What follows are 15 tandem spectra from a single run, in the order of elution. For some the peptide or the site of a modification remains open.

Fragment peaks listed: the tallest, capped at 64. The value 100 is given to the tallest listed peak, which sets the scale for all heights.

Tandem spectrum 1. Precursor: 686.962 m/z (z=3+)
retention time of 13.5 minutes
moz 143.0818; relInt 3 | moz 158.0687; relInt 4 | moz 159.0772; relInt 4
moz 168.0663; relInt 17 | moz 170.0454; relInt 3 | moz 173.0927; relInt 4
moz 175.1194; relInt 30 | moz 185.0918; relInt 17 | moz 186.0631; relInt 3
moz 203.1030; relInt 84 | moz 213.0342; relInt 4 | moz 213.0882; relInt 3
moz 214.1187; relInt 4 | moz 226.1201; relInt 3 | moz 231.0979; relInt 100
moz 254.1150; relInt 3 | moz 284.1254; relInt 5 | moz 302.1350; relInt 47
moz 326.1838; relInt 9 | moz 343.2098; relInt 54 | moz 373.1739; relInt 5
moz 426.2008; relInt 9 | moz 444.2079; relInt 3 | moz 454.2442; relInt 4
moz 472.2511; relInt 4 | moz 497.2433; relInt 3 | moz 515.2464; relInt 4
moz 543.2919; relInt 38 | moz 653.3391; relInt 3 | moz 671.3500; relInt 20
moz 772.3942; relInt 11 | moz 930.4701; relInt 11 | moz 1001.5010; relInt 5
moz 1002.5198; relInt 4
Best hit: unassigned

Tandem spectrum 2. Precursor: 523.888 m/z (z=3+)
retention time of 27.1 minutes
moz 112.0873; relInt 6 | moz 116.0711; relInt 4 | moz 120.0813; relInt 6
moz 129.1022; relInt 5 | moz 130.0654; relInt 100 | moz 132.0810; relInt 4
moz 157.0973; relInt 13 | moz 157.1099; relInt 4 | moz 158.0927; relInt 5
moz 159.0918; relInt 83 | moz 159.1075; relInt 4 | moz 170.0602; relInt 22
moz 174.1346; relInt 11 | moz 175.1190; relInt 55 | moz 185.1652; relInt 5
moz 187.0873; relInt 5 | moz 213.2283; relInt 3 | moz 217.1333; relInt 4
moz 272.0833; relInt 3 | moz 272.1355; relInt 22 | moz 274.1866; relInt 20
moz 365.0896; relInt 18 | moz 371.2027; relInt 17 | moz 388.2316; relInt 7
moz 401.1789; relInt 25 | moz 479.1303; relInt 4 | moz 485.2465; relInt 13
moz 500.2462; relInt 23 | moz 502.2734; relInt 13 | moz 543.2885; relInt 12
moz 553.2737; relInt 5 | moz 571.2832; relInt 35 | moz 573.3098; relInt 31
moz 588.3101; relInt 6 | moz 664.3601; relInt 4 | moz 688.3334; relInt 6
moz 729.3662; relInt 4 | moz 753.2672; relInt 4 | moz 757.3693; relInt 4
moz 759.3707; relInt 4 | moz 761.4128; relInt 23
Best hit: no confident match

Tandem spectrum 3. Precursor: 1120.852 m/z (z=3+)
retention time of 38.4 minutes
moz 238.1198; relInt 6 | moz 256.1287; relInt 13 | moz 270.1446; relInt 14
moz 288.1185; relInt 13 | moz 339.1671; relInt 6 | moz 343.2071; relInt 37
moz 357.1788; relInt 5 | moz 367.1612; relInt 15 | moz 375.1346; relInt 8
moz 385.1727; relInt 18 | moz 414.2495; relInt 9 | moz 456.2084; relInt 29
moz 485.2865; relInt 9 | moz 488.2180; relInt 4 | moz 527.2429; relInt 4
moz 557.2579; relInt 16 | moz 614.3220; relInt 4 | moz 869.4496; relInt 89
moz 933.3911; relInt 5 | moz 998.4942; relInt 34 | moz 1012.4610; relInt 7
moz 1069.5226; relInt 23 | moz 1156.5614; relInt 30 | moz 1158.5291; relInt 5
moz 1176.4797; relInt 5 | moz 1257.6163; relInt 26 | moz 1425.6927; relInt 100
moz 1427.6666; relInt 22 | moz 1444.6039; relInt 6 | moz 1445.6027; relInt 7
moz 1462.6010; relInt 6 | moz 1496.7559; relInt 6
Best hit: no confident match

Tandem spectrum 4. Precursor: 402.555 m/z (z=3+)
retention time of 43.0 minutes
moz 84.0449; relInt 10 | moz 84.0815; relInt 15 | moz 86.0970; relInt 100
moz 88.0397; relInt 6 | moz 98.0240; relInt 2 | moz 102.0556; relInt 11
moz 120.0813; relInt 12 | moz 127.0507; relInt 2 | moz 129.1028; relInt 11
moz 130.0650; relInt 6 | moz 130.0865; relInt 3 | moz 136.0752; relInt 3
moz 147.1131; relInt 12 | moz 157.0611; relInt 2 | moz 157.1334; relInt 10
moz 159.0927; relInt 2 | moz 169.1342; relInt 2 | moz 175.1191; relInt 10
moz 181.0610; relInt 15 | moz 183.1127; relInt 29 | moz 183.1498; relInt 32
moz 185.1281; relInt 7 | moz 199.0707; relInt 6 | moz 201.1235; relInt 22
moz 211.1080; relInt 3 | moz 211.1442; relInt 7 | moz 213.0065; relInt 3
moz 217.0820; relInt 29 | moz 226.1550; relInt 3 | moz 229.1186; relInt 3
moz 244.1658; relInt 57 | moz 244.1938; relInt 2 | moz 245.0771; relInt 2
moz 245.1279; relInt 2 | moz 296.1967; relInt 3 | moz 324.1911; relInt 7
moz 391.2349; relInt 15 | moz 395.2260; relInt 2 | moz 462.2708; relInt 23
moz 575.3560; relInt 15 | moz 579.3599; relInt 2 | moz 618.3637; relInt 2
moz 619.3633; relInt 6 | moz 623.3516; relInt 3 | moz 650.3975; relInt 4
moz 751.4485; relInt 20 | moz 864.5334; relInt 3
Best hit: DEPITAYLRK
ID confidence: 0.95
Runners-up: nothing close
Monoisotopic mass: 1204.6452 Da; Cleavages seen: 6 of 9; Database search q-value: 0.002
Assignments: 84.04 = Imm-E-H2O; 84.08 = Imm-K-NH3; 86.10 = Imm-L/I; 88.04 = a1+; 102.06 = Imm-E; 129.10 = y1-H2O+; 130.09 = y1-NH3+; 136.08 = Imm-Y; 147.11 = y1+; 217.08 = a2+; 245.08 = b2+; 579.36 = y4+; 650.40 = y5+; 751.45 = y6+; 864.53 = y7+

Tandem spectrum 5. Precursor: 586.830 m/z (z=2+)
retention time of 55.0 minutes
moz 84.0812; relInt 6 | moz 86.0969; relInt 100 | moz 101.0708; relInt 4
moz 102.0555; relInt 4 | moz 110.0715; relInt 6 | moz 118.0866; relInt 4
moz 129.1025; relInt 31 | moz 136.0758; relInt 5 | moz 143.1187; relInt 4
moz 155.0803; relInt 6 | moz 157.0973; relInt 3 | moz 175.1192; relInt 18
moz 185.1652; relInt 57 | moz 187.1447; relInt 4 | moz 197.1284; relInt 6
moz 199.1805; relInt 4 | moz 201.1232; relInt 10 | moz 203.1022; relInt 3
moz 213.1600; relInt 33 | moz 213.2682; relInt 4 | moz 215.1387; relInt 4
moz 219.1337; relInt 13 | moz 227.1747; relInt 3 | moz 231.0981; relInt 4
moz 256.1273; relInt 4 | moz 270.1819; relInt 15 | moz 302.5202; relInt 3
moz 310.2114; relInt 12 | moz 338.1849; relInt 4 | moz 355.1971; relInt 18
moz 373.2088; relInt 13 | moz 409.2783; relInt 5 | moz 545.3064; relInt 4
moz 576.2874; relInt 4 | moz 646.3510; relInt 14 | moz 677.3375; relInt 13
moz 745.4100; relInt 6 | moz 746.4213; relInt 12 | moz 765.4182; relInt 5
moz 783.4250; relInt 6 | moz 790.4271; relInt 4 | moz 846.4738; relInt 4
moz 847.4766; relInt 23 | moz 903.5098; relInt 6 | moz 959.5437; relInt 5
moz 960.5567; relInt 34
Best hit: VGLGTWVRER
ID confidence: 0.55
Runners-up: nothing close
Assignments: 86.10 = Imm-L/I; 102.06 = Imm-E; 129.10 = a2+; 157.10 = b2+; 175.12 = y1+; 270.18 = b3+; 373.21 = y5++; 745.41 = y5+

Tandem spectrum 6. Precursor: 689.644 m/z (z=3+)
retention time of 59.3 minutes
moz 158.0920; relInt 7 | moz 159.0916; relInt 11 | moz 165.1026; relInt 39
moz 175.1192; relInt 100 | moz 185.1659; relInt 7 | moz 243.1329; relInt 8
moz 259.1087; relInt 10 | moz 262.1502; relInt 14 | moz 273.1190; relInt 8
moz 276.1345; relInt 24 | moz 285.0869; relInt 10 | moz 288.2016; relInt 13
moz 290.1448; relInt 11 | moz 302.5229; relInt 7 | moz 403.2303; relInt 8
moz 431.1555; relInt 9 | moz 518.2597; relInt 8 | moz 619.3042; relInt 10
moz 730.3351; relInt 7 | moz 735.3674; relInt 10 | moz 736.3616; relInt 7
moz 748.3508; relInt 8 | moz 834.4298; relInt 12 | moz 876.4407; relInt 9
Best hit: no reliable match

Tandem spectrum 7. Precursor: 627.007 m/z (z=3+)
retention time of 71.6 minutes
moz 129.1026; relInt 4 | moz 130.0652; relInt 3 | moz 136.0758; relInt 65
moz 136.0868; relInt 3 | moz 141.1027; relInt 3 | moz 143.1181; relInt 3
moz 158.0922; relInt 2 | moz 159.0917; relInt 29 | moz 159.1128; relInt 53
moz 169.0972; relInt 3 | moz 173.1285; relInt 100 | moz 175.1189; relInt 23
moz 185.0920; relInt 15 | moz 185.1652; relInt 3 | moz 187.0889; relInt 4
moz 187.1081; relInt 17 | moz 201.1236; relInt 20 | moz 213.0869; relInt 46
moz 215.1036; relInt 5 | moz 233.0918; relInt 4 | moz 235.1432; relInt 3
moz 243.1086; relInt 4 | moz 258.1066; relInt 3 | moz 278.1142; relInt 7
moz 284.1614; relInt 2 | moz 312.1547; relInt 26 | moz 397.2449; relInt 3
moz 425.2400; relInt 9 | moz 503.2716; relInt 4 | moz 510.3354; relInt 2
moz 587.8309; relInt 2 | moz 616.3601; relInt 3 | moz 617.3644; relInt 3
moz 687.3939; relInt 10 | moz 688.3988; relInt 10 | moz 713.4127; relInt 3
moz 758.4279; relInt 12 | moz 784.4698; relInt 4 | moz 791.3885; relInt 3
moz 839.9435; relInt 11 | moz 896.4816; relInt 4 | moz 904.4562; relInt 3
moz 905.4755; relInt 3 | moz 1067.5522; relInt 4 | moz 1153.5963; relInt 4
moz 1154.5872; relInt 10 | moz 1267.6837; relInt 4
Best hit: SIYNQVTEITTQLGRR
ID confidence: 0.80
Runners-up: nothing close
Assignments: 136.08 = Imm-Y; 158.09 = y1-NH3+; 173.13 = a2+; 175.12 = y1+; 201.12 = b2+; 243.11 = int(NQ); 278.11 = int(YN); 587.83 = y10++; 713.41 = y6-NH3+; 758.43 = y13++; 839.94 = y14++; 896.48 = y15++

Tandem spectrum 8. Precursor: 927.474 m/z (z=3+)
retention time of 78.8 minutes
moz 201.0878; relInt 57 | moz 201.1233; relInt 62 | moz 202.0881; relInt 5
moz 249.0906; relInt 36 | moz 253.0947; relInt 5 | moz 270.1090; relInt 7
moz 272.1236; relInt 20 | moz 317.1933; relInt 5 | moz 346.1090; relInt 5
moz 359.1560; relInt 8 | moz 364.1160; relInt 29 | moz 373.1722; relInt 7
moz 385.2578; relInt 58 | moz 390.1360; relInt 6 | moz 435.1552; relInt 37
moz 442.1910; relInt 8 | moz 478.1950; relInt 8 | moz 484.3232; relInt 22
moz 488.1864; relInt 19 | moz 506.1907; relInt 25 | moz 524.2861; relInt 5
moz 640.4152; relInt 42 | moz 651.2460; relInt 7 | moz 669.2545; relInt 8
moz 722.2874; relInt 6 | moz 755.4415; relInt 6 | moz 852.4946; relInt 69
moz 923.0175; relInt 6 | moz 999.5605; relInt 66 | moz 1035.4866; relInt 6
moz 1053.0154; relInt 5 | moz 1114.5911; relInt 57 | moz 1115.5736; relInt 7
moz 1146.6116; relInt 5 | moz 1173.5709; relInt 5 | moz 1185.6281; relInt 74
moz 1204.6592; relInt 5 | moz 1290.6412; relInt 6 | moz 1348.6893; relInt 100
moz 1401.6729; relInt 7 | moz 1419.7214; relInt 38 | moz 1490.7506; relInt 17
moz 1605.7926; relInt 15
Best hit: unassigned
Part of the spectrum fits: M(+15.99)TDAAYADFPDGVVPLR (2+), giving 249.09 = b2+; 364.12 = b3+; 385.26 = y3+; 435.16 = b4+; 484.32 = y4+; 506.19 = b5+; 640.42 = y6+; 669.25 = b6+; 755.44 = y7+; 852.49 = y8+; 999.56 = y9+; 1114.59 = y10+; 1185.63 = y11+; 1348.69 = y12+; 1419.72 = y13+; 1605.79 = y15+

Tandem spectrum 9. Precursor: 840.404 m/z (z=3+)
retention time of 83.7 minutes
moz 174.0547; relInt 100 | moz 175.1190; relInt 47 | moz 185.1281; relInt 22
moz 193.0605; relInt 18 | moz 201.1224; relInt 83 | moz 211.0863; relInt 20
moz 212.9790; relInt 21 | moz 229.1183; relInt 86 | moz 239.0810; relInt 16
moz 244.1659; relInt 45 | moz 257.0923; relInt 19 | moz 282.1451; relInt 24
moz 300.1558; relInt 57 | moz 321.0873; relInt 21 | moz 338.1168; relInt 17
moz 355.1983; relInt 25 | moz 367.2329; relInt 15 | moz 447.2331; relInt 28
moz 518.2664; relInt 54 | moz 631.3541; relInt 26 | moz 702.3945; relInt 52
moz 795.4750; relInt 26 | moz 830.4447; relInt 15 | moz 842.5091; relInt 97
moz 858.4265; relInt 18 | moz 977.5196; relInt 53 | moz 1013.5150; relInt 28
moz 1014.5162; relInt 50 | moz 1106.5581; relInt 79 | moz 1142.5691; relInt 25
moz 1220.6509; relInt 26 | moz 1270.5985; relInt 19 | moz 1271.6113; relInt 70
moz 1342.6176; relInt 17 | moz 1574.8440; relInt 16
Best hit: unassigned

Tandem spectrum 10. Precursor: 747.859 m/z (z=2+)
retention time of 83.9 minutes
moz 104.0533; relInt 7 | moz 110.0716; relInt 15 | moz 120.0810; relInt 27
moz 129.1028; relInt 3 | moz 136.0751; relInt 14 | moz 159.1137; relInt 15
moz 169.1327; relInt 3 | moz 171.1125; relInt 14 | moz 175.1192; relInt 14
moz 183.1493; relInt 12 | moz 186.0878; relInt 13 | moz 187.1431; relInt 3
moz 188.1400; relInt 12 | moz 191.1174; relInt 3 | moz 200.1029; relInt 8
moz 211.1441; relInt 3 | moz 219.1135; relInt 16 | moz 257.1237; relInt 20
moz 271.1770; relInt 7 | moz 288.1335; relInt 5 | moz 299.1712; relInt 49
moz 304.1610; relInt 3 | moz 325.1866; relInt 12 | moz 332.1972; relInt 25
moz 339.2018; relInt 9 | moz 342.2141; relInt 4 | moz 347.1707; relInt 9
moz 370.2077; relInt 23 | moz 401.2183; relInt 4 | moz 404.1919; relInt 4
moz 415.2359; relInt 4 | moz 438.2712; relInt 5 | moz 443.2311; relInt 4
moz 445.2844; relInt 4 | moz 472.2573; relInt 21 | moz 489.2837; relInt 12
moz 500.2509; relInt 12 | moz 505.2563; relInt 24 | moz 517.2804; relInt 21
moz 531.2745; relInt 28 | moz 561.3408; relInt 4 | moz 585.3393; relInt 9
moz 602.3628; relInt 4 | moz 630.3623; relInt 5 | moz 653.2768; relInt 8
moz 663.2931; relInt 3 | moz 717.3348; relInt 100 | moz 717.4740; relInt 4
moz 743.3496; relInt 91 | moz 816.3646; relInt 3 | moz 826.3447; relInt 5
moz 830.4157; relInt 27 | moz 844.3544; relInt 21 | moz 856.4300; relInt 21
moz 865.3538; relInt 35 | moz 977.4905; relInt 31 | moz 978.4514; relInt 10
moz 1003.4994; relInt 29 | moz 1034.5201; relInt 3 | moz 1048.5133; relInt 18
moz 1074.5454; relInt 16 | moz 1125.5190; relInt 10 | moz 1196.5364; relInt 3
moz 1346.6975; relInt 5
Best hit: no reliable match

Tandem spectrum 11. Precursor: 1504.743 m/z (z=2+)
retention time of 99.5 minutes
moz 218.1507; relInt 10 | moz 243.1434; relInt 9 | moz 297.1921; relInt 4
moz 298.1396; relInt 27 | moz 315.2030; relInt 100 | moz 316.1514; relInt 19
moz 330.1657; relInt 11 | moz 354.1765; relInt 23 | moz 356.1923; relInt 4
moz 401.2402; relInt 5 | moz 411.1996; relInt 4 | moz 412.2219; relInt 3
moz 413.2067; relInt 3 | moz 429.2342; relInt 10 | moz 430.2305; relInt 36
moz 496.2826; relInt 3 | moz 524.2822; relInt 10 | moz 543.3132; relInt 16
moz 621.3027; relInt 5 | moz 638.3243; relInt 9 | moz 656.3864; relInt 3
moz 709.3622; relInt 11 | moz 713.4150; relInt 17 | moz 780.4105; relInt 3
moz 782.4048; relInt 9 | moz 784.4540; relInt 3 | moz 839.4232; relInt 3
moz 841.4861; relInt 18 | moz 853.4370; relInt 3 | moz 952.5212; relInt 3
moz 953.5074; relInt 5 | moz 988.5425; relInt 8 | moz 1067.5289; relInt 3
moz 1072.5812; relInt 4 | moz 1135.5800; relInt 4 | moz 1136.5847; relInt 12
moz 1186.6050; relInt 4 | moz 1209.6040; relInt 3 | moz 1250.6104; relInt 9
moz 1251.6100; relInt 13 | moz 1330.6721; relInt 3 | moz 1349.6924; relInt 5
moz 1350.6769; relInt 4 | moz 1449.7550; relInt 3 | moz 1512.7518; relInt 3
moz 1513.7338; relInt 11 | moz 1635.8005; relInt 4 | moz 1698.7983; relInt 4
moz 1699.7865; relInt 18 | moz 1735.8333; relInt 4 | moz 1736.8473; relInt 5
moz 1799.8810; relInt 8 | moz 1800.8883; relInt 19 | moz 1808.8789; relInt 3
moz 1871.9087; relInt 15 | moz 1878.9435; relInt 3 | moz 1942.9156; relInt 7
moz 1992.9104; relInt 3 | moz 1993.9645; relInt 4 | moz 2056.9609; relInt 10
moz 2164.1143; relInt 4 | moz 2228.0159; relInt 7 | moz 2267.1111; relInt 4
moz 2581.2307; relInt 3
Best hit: unknown
Part of the spectrum fits: VSELPAGQGLNAATGEYVDM(+15.99)FGAGIIDPAK (2+), giving 218.15 = y2+; 315.20 = y3+; 316.15 = b3+; 429.23 = b4+; 430.23 = y4+; 543.31 = y5+; 713.42 = y7+; 782.40 = b8+; 784.45 = y8+; 839.42 = b9+; 988.54 = y10+; 1135.58 = y11+; 1250.61 = y12+; 1698.80 = y16+

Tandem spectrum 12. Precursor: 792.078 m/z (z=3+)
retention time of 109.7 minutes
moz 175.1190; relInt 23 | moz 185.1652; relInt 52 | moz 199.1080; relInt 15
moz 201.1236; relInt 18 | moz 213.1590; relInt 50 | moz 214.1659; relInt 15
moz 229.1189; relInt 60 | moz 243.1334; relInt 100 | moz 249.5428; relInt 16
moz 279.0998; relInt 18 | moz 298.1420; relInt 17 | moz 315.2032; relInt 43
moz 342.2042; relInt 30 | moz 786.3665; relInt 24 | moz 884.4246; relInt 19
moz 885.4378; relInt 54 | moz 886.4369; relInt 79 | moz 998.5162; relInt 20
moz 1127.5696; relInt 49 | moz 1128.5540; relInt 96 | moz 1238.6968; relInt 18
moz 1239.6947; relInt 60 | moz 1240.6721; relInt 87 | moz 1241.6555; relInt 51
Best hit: unidentified

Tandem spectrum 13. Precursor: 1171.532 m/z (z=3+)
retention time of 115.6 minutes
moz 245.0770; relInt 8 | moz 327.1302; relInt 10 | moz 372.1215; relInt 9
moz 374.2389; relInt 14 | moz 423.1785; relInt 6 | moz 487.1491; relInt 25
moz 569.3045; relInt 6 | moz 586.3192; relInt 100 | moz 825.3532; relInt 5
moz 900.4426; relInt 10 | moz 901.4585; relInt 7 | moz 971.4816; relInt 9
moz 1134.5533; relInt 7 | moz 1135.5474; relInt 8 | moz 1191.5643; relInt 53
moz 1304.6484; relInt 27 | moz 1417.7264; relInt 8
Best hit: LTIDDAC(+57.02)RDYWNWQTTNPAGYATRADAAPAGA
ID confidence: 0.60
Runners-up: nothing close
Assignments: 900.44 = y10+; 971.48 = y11+; 1134.55 = y12+; 1135.55 = y12+ isotope; 1191.56 = y13+

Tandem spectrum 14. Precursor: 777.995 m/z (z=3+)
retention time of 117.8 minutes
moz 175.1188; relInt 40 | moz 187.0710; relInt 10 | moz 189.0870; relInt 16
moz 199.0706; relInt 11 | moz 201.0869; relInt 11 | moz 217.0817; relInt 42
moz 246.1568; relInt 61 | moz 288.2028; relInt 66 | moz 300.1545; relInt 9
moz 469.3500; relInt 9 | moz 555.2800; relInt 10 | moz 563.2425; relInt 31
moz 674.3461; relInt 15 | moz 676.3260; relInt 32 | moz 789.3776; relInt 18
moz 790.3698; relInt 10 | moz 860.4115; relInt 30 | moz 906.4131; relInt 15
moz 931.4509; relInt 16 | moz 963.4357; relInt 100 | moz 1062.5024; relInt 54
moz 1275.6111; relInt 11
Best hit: no peptide assigned
Part of the spectrum fits: SEVGSLALDLAGGVVGETLSDDAR (3+), giving 175.12 = y1+; 217.08 = b2+; 246.16 = y2+; 563.24 = y5+; 676.33 = y6+; 906.41 = y8+; 963.44 = y9+; 1062.50 = y10+; 1275.61 = y13+

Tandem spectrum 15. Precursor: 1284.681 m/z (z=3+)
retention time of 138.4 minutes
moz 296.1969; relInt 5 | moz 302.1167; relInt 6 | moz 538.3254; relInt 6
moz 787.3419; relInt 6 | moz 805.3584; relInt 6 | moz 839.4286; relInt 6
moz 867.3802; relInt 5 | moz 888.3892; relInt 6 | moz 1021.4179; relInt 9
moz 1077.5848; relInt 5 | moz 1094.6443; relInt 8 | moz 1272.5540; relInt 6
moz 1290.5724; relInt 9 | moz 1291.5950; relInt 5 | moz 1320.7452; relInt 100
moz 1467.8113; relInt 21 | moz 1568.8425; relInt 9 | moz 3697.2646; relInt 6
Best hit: no reliable match

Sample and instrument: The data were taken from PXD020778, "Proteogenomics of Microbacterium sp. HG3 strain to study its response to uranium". Organism(s): Microbacterium sp. Sample conditions: strain: HG3. Protein digestion was performed with trypsin. Data acquired on Q Exactive HF.